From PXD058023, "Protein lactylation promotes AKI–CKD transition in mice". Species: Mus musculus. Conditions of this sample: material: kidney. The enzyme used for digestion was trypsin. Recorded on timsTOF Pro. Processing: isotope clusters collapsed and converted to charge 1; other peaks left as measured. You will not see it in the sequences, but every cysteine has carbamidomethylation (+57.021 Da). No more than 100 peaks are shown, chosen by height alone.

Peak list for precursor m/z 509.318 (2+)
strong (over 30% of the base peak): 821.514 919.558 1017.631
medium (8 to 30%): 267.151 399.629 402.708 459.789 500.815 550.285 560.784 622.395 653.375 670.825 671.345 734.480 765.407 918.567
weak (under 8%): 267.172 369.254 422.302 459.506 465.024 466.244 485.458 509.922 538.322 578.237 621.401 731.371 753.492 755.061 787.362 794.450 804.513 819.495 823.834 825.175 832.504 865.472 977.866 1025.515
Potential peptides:
1) VPSLIKFK[hydroxyisobutyryl] | 65%
2) VPSLIK[hydroxyisobutyryl]FK | 25%
The peaks do not settle the modification site.
Neutral mass: 1016.621 Da
Annotated peaks (first sequence):
1017.631	precursor
821.514	y6
459.789	y7 2+
918.567	y7
734.480	y5
500.815	precursor-NH3 2+
621.401	y4